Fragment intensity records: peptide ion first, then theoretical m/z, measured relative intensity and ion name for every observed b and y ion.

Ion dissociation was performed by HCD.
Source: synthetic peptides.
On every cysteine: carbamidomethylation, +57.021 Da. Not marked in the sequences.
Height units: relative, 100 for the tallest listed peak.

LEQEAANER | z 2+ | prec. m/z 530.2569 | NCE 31
175.119 18 y1
243.134 45 b2
280.643 6 y5^2
304.162 7 y2
371.193 14 b3
409.194 12 y7^2
418.204 24 y3
489.242 42 y4
500.235 5 b4
560.279 69 y5
689.321 68 y6
817.380 100 y7
946.422 21 y8

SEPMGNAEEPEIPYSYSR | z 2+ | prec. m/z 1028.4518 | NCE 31
175.119 4 y1
217.082 6 b2
262.151 6 y2
314.135 6 b3
425.214 4 y3
502.197 2 b5
512.246 6 y4
616.240 3 b6
675.310 3 y5
687.277 3 b7
772.362 94 y6
816.319 2 b8
885.446 16 y7
920.415 12 y16^2
945.362 3 b9
1014.489 3 y8
1111.542 100 y9
1240.584 25 y10
1369.627 24 y11
1440.664 16 y12
1554.707 6 y13
1611.729 14 y14
1742.769 3 y15
1839.822 2 y16

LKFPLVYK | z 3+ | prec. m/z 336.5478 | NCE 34
147.113 100 y1
195.131 1 b3^2
205.126 2 y3^2
242.186 30 b2
310.176 83 y2
389.255 52 b3
409.245 29 y3
486.307 18 b4
522.329 7 y4
599.392 3 b5
619.381 10 y5
766.450 2 y6

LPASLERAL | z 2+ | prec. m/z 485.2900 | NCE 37
132.102 2 y1
203.139 2 y2
211.144 8 b2
282.181 2 b3
359.240 8 y3
369.213 2 b4
419.743 6 b8^2
428.748 12 y8^2
488.283 13 y4
601.367 14 y5
688.399 76 y6
759.436 100 y7
838.478 1 b8
856.489 28 y8

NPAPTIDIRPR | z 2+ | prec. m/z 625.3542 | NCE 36
175.119 18 y1
212.103 96 b2
272.172 23 y2
283.140 32 b3
428.273 3 y3
435.761 3 y7^2
484.288 76 y8^2
519.806 28 y9^2
541.357 75 y4
568.333 30 y10^2
656.384 11 y5
709.352 4 b7
769.468 7 y6
870.516 10 y7
967.568 100 y8
1038.605 13 y9
1135.658 2 y10

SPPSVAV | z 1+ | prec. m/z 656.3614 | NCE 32
185.092 100 b2
189.123 10 y2
282.145 35 b3
288.192 5 y3
369.177 39 b4
375.224 2 y4
468.245 55 b5
472.277 41 y5
539.282 57 b6
569.329 57 y6

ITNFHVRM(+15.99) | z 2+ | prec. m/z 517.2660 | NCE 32
166.053 73 y1
215.139 37 b2
279.644 15 y4^2
322.154 27 y2
329.182 13 b3
353.179 26 y5^2
410.200 32 y6^2
421.223 35 y3
460.724 100 y7^2
476.250 8 b4
558.282 75 y4
705.350 45 y5
819.393 63 y6
868.479 6 b7
920.441 37 y7

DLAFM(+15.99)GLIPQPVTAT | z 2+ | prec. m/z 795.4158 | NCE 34
120.066 15 y1
191.103 16 y2
229.118 52 b2
292.150 24 y3
300.155 65 b3
447.224 17 b4
488.271 100 y5
594.259 9 b5
616.330 3 y6
651.281 33 b6
713.383 39 y7
764.365 56 b7
826.467 12 y8
877.449 41 b8
974.502 3 b9
1102.560 13 b10